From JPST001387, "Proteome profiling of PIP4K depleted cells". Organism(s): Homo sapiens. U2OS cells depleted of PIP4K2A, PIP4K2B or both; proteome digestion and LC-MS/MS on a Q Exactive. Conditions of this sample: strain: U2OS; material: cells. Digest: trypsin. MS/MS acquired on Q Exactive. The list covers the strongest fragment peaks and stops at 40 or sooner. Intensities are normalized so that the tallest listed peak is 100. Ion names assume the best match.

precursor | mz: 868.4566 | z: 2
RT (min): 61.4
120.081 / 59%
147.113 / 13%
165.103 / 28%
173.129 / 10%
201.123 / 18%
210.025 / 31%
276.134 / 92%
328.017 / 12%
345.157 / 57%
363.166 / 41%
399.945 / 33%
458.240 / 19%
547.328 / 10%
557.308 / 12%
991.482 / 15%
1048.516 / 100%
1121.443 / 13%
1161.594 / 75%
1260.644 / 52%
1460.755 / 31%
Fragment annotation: 1048.516 y9; 276.134 b2; 1161.594 y10; 120.081 F immonium; 345.157 b3-H2O; 1260.644 y11; 363.166 b3; 1460.755 y13; 458.240 b4-H2O; 201.123 int(SI); 991.482 y8; 147.113 y1; 557.308 b5-H2O; 173.129 int(SI-CO)
Interpretation: FQSIVIGC[Carbamidomethyl]ALEDQKK [near certain, 99%]
Formula: C76H126N20O24S
Precursor mass error: +0.7 ppm
Species: Homo sapiens